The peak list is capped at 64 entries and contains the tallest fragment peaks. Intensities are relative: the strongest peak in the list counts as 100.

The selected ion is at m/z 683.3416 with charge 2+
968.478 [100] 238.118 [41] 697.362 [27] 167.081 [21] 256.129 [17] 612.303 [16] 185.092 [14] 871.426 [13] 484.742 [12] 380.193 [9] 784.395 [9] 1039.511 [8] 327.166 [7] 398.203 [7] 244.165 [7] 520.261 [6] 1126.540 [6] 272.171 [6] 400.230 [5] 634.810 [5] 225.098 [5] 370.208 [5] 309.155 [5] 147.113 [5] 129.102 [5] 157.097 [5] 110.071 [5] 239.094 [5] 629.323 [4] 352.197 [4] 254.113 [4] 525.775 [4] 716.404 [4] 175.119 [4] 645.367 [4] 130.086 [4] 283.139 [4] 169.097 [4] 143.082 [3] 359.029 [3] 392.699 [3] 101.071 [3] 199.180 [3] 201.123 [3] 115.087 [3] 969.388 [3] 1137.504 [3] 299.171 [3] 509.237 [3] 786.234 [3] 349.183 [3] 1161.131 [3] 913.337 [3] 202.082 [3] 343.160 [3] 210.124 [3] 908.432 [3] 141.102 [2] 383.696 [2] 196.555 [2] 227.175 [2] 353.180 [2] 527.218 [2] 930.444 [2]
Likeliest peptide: AAPSAPSSPAEQPR (99%)
PTMs: none; Chemical formula: C57H92N18O21; Species: Sparus aurata; Precursor neutral mass: 1364.669 Da
Assigned peaks: immonium Q = 101.071; a2 = 115.087; internal AP-CO = 141.102; b2 = 143.082; internal PS-CO = 157.097; internal PS-H2O = 167.081; internal AP = 169.097; y1 = 175.119; internal PS = 185.092; internal APS-H2O = 238.118; internal APS = 256.129; y2 = 272.171; a4 = 299.171; b4-H2O = 309.155; b4 = 327.166; internal SAPS = 343.160; internal PSAP = 353.180; a5 = 370.208; b5-H2O = 380.193; y7-H2O^2 = 383.696; y7^2 = 392.699; b5 = 398.203; y3 = 400.230; y9^2 = 484.742; y10^2 = 520.261; y12^2 = 612.303; y6 = 697.362; y7 = 784.395; y8 = 871.426; y9 = 968.478; y10 = 1039.511; y11 = 1126.540

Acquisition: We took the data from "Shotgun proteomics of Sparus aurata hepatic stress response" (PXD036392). The sample comes from Sparus aurata. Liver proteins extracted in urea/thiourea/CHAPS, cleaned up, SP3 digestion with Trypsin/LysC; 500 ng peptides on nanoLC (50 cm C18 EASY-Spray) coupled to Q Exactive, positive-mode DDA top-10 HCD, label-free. Peptides were generated by digestion with trypsin. Data were collected on Q Exactive.